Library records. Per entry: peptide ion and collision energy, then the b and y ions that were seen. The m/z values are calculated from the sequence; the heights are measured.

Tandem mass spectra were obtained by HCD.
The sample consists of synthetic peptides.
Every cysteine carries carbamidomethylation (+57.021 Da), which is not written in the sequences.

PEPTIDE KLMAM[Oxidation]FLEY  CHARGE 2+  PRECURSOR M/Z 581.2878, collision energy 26
182.0812; 9800 <y1> | 242.1863; 200 <b2> | 296.1533; 300 <b5 2+> | 311.1237; 1600 <y2> | 369.6875; 700 <b6 2+>
373.2268; 800 <b3> | 424.2078; 200 <y3> | 426.2295; 1000 <b7 2+> | 444.2639; 500 <b4> | 490.7508; 700 <b8 2+>
571.2762; 300 <y4> | 591.2993; 2000 <b5> | 718.3116; 100 <y5> | 738.3677; 5400 <b6> | 789.3488; 100 <y6>
851.4518; 6802 <b7> | 980.4944; 10000 <b8>

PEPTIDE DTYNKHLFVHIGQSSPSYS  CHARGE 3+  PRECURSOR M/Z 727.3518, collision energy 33
106.0499; 4099 <y1> | 217.0819; 1700 <b2> | 269.1132; 10000 <y2> | 356.1452; 500 <y3> | 380.1452; 500 <b3>
436.7167; 400 <b7 2+> | 453.1980; 5200 <y4> | 494.1881; 1000 <b4> | 510.2509; 400 <b8 2+> | 559.7851; 200 <b9 2+>
622.2831; 500 <b5> | 628.3146; 4500 <b10 2+> | 684.8566; 3799 <b11 2+> | 713.3673; 2100 <b12 2+> | 759.3420; 600 <b6>
777.3966; 5400 <b13 2+> | 820.9126; 2700 <b14 2+> | 864.4286; 6001 <b15 2+> | 872.4261; 2200 <b7> | 912.9550; 300 <b16 2+>
956.4710; 3799 <b17 2+> | 1019.4945; 1100 <b8> | 1118.5629; 1801 <b9> | 1255.6218; 900 <b10> | 1368.7059; 500 <b11>

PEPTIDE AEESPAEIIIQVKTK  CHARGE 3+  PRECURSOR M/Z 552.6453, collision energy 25
147.1128; 100 <y1> | 201.0870; 4600 <b2> | 248.1605; 300 <y2> | 330.1296; 500 <b3> | 358.7369; 100 <y6 2+>
376.2554; 200 <y3> | 415.2789; 300 <y7 2+> | 417.1616; 200 <b4> | 471.8210; 200 <y8 2+> | 475.3239; 200 <y4>
514.2144; 200 <b5> | 536.3422; 200 <y9 2+> | 571.8608; 200 <y10 2+> | 603.3824; 500 <y5> | 620.3872; 4700 <y11 2+>
663.9032; 3999 <y12 2+> | 714.2941; 200 <b7> | 716.4665; 900 <y6> | 728.4245; 10000 <y13 2+> | 792.9458; 900 <y14 2+>
827.3781; 200 <b8> | 829.5505; 700 <y7> | 942.6346; 400 <y8> | 1071.6772; 200 <y9>

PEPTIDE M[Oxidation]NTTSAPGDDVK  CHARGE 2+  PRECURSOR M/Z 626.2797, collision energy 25
147.1128; 700 <y1> | 246.1812; 1899 <y2> | 262.0856; 6401 <b2> | 361.2082; 500 <y3> | 363.1333; 3401 <b3>
464.1810; 900 <b4> | 533.2566; 300 <y5> | 551.2130; 500 <b5> | 622.2501; 1400 <b6> | 630.3093; 10000 <y6>
701.3464; 3301 <y7> | 788.3785; 5400 <y8> | 889.4261; 6699 <y9> | 990.4738; 3301 <y10> | 1006.3782; 900 <b10>
1104.5167; 600 <y11>

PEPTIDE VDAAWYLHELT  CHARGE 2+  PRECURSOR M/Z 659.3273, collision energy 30
120.0655; 1700 <y1> | 215.1026; 10000 <b2> | 233.1496; 300 <y2> | 286.1397; 9302 <b3> | 357.1768; 2200 <b4>
481.2425; 800 <y7 2+> | 499.2511; 4199 <y4> | 543.2562; 3501 <b5> | 612.3351; 1899 <y5> | 706.3195; 300 <b6>
775.3985; 2500 <y6> | 819.4036; 200 <b7> | 956.4625; 500 <b8> | 961.4778; 3401 <y7> | 1032.5149; 1500 <y8>
1085.5051; 1600 <b9> | 1103.5520; 1600 <y9> | 1198.5891; 400 <b10> | 1218.5790; 1200 <y10>

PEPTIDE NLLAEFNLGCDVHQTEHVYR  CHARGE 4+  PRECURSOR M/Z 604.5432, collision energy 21
175.1190; 300 <y1> | 228.1343; 3799 <b2> | 338.1823; 200 <y2> | 341.2183; 2300 <b3> | 412.2554; 400 <b4>
500.8931; 400 <y12 3+> | 538.5878; 200 <y13 3+> | 541.2980; 200 <b5> | 576.6021; 200 <y14 3+> | 584.7965; 300 <y9 2+>
625.6249; 2000 <y15 3+> | 642.3100; 100 <y10 2+> | 668.6391; 2000 <y16 3+> | 688.3665; 300 <b6> | 692.3182; 6602 <y17 3+>
693.3302; 1801 <b18 3+> | 722.3253; 600 <y11 2+> | 730.0129; 10000 <y18 3+> | 750.8361; 3899 <y12 2+> | 802.4094; 300 <b7>
807.3781; 900 <y13 2+> | 864.3995; 1000 <y14 2+> | 937.9338; 1400 <y15 2+> | 1002.4551; 600 <y16 2+> | 1037.9736; 200 <y17 2+>

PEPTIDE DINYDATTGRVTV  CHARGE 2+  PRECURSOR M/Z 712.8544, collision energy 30
219.1339; 2000 <y2> | 229.1183; 5386 <b2> | 343.1612; 6616 <b3> | 506.2245; 1230 <b4> | 603.7911; 308 <b11 2+>
621.2515; 615 <b5> | 632.3726; 2922 <y6> | 733.4203; 4460 <y7> | 804.4574; 5229 <y8> | 919.4843; 10000 <y9>
1082.5476; 4460 <y10> | 1196.5906; 2769 <y11> | 1206.5750; 2153 <b11>

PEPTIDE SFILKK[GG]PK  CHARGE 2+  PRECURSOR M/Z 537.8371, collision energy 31
147.1128; 1100 <y1> | 235.1077; 8799 <b2> | 244.1656; 2700 <y2> | 307.7029; 400 <y4 2+> | 348.1918; 5000 <b3>
364.2449; 1100 <y5 2+> | 416.2580; 700 <b6 2+> | 420.7869; 4700 <y6 2+> | 461.2758; 500 <b4> | 486.3035; 4900 <y3>
494.3211; 1700 <y7 2+> | 589.3708; 1300 <b5> | 614.3984; 7300 <y4> | 727.4825; 10000 <y5> | 831.5087; 3301 <b6>
840.5665; 5698 <y6>

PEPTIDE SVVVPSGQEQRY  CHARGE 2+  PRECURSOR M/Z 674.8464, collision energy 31
187.1077; 3101 <b2> | 286.1761; 6899 <b3> | 385.2445; 700 <b4> | 466.2408; 300 <y3> | 482.7278; 3501 <y8 2+>
532.2620; 700 <y9 2+> | 595.2834; 100 <y4> | 780.3635; 400 <y6> | 867.3955; 600 <y7> | 964.4483; 10000 <y8>
1063.5167; 1000 <y9> | 1162.5851; 500 <y10>

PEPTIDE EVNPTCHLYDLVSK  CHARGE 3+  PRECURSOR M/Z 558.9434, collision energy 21
229.1183; 700 <b2> | 343.1612; 300 <b3> | 446.2973; 100 <y4> | 487.7689; 100 <y8 2+> | 541.2617; 100 <b5>
561.3243; 100 <y5> | 567.7842; 700 <y9 2+> | 618.3081; 900 <y10 2+> | 666.8345; 10000 <y11 2+> | 723.8559; 4900 <y12 2+>

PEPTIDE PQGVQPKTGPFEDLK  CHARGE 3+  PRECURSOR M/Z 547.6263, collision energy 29
147.1128; 3201 <y1> | 226.1186; 3401 <b2> | 260.1969; 6401 <y2> | 283.1401; 900 <b3> | 374.6974; 400 <y6 2+>
375.2238; 700 <y3> | 382.2085; 1801 <b4> | 403.2082; 200 <y7 2+> | 418.7349; 300 <b8 2+> | 447.2456; 400 <b9 2+>
504.2664; 300 <y4> | 510.2671; 3101 <b5> | 566.3058; 2200 <y10 2+> | 630.3351; 1100 <y11 2+> | 679.8694; 300 <y12 2+>
691.3409; 7002 <b13 2+> | 708.3801; 10000 <y13 2+> | 735.4148; 300 <b7> | 748.3876; 1300 <y6> | 772.4094; 5200 <y14 2+>
805.4091; 2700 <y7> | 906.4567; 4700 <y8> | 1034.5516; 300 <y9> | 1131.6045; 2800 <y10>

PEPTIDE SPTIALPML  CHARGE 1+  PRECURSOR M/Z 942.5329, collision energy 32
286.1397; 2400 <b3> | 360.1952; 4299 <y3> | 399.2238; 2400 <b4> | 470.2609; 10000 <b5> | 473.2792; 1400 <y4>
583.3450; 2800 <b6> | 680.3978; 700 <b7>